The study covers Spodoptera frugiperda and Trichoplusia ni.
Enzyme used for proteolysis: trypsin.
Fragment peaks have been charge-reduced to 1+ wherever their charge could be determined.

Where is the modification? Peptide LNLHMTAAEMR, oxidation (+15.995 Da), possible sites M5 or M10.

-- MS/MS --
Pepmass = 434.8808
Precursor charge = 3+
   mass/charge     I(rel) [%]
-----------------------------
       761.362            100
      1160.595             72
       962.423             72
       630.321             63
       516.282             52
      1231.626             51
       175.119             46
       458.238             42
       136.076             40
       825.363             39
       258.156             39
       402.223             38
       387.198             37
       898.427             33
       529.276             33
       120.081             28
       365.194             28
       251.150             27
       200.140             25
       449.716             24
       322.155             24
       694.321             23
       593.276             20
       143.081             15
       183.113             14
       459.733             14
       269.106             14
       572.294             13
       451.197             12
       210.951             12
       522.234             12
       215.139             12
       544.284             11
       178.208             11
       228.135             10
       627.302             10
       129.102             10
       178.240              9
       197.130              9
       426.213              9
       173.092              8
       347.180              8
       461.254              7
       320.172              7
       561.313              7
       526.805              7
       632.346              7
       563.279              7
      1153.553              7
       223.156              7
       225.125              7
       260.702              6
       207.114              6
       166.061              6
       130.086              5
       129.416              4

ion(s): y2+ at 322.155, y5+ at 593.276 and y6+ at 694.321 | fits: M10 | does not fit: M5. Position of the modification: M10. Written out: LNLHMTAAEM[Oxidation]R.

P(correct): 99%
Fragment annotation:
* 761.362 = y7-CH4SO+
* 962.423 = y8+
* 630.321 = y6-CH4SO+
* 175.119 = y1+
* 458.238 = y4-CH4SO+
* 825.363 = y7+
* 258.156 = y2-CH4SO+
* 387.198 = y3-CH4SO+
* 898.427 = y8-CH4SO+
* 529.276 = y5-CH4SO+
* 365.194 = internal NLH
* 200.140 = a2+
* 322.155 = y2+
* 694.321 = y6+
* 593.276 = y5+
* 451.197 = y3+
* 522.234 = y4+
* 228.135 = b2+
* 461.254 = b4-NH3+